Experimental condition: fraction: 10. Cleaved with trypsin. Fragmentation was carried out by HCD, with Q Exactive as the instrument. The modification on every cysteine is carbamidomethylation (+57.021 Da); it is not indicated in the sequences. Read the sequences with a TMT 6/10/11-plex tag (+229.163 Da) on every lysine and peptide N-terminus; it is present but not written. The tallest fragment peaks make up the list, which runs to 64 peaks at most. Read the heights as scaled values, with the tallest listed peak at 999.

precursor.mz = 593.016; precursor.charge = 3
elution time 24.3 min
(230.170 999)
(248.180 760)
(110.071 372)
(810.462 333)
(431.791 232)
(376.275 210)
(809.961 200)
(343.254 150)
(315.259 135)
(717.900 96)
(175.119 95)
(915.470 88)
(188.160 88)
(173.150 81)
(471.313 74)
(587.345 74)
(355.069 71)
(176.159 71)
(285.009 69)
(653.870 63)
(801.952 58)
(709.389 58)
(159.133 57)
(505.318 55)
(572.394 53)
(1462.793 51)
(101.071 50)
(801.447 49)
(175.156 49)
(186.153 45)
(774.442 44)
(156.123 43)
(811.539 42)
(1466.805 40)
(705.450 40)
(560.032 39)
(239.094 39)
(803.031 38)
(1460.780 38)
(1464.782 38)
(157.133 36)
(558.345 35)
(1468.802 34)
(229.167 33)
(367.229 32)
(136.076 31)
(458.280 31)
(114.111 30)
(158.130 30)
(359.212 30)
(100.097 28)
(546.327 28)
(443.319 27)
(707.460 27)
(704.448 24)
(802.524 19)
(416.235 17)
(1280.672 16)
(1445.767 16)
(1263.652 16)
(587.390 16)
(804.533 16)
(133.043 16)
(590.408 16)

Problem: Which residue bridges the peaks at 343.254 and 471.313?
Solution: The spacing comes out at 128.059. That corresponds to glutamine (Q), residue mass 128.059.

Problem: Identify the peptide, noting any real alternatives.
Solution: {"IQSQNDKEK": "99%"}

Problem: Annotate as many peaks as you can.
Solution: imm(Q) 101.071, whole tag 230.170, a1 315.259, b1 343.254, y1 376.275, y3++ 431.791, a2 443.319, b2 471.313, y2 505.318, y5++ 546.327, b3 558.345, parent-NH3+++ 587.345, y7++ 653.870, y8-NH3++ 709.389, y8++ 717.900, b6 915.470

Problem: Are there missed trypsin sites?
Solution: 1 missed, following K7.

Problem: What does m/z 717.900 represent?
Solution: The peak at m/z 717.900 belongs to y8++, i.e. the last 8 residues (QSQNDKEK), charge 2+.